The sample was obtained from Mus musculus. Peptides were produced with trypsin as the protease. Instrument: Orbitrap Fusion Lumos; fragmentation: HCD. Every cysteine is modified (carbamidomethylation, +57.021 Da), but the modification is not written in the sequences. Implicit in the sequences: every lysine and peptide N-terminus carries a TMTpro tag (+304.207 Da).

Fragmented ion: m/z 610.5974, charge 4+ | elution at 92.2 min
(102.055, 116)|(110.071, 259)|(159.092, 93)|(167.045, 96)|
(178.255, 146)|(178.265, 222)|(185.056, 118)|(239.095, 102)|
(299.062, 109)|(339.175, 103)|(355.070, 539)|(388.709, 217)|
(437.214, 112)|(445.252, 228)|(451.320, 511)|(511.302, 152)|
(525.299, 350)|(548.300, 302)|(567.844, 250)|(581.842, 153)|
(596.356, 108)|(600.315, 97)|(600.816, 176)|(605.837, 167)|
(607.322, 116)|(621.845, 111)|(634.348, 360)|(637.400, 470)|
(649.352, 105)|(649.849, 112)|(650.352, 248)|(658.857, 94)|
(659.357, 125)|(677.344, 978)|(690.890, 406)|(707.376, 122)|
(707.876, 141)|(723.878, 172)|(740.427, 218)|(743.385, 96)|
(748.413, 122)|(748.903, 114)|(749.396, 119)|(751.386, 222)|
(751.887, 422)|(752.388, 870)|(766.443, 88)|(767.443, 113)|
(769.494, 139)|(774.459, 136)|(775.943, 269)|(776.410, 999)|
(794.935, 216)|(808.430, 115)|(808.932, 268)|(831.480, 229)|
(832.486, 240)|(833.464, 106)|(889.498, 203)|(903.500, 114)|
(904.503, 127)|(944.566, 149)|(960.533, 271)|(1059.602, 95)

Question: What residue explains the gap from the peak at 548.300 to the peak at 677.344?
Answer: The gap amounts to 129.044; the matching residue is glutamate (E) at residue mass 129.043.

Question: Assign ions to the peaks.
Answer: 102.055 Imm-E, 110.071 Imm-H, 159.092 Imm-W, 437.214 LGHE internal, 451.320 y1, 548.300 b2, 605.837 y7++, 634.348 y8++, 637.400 y2, 649.352 a3, 677.344 b3, 690.890 y9++, 740.427 y10++, 748.413 b11++, 774.459 y3, 775.943 y11++, 776.410 b4, 831.480 y4, 832.486 y12++, 833.464 b13++, 889.498 b5, 944.566 y5, 960.533 b6, 1059.602 b7

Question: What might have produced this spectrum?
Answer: NEEVLAVLGHELGHWK - 99%

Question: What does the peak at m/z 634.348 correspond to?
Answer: The peak at m/z 634.348 belongs to y8++, i.e. the last 8 residues (GHELGHWK), charge 2+.

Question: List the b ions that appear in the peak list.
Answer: b2, b3, b4, b5, b6, b7, b11 and b13.

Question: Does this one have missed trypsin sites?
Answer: None.